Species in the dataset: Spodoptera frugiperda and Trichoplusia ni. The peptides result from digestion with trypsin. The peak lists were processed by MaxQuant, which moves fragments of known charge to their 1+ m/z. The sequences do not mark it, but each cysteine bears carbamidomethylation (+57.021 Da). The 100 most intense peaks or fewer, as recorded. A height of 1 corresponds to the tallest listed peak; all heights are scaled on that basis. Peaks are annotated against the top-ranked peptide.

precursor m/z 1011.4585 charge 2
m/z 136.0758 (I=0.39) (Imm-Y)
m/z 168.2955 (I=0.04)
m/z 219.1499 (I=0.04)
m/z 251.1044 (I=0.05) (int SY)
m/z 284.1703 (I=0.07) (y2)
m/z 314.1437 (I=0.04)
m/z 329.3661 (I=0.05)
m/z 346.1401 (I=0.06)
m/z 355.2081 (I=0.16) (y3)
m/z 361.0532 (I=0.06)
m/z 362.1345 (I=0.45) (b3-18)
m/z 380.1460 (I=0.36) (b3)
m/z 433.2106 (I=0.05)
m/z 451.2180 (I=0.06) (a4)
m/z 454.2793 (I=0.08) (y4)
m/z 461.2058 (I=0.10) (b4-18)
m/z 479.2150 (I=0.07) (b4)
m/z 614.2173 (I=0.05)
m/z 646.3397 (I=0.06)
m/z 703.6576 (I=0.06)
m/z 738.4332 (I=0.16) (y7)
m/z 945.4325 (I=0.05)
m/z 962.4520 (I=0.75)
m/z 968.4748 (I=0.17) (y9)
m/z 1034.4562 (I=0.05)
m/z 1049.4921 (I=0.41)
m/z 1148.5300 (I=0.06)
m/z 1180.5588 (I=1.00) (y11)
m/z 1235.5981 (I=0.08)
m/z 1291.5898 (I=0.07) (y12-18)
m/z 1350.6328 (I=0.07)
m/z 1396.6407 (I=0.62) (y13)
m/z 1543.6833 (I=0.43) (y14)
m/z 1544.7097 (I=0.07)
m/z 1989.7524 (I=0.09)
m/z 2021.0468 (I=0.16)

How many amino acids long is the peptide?
The peptide is 18 residues long.

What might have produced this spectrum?
#1 ESYVFSEPDDDGNIVAHK [very high]

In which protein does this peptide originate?
Nodal modulator 3 (LOC113501382, A0A7E5WC73, Trichoplusia ni), residues 795 to 812.

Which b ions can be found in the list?
b3 and b4.